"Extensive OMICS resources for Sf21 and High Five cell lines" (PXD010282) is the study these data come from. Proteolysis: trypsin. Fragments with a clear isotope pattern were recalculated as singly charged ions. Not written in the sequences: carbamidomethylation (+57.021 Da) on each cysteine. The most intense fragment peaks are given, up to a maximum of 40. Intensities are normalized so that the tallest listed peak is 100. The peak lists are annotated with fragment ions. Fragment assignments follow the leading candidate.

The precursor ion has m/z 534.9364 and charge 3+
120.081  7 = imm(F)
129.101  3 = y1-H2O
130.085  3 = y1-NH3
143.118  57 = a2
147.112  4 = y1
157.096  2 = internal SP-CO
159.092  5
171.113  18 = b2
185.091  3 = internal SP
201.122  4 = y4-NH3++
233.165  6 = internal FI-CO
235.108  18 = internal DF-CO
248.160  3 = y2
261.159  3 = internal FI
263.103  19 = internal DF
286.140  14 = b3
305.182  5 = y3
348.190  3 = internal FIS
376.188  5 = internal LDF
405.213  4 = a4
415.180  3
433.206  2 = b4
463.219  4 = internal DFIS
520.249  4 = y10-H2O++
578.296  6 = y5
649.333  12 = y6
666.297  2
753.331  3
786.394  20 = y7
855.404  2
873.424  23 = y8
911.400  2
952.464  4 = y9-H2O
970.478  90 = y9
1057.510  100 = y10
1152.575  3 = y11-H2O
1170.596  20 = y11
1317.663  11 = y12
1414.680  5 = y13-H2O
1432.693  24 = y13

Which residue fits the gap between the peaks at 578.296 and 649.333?
The gap is 71.037, which matches alanine (A), residue mass 71.037.

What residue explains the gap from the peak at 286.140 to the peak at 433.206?
Gap 147.066: phenylalanine (F), residue mass 147.068.

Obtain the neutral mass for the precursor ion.
In daltons, 1601.787, from (m/z − 1.00728) × 3.

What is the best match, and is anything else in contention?
GLDFISPSHACIGTK (99%)

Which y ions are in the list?
y1, y2, y3, y5, y6, y7, y8, y9, y10, y11, y12 and y13.